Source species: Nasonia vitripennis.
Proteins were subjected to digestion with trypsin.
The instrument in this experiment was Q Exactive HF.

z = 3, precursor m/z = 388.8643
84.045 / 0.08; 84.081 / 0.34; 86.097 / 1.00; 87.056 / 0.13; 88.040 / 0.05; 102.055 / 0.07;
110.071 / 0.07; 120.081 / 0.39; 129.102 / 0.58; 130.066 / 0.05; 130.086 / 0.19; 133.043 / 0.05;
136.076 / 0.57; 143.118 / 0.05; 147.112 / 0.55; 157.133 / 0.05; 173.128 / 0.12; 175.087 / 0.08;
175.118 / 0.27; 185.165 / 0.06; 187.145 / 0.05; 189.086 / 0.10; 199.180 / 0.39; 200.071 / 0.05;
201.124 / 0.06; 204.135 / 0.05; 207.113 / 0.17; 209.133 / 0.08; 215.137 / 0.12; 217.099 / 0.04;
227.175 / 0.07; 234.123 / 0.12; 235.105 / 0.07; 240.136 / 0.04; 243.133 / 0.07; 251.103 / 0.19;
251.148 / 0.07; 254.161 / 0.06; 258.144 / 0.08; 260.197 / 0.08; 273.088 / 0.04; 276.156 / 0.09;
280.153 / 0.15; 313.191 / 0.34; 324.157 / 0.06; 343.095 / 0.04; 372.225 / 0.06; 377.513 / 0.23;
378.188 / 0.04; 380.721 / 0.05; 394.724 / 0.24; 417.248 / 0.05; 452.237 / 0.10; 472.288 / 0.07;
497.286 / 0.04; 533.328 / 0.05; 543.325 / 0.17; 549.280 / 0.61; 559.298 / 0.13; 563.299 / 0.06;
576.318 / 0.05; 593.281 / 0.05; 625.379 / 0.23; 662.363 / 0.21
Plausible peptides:
* NFDYPRPQK: 0.99
PTMs: none | Chemical formula: C53H77N15O15 | Monoisotopic mass: 1163.5724 Da | Mass error: -1.1 ppm | Matched intensity: 41%
Assignments: 84.045 immonium Q-NH3; 84.081 immonium K-NH3; 87.056 a1; 88.040 immonium D; 120.081 immonium F; 129.102 y1-H2O; 130.086 y1-NH3; 136.076 immonium Y; 147.112 y1; 234.123 a2; 258.144 y2-NH3; 313.191 y5 2+; 372.225 y3; 394.724 y6 2+; 452.237 y7 2+; 625.379 y5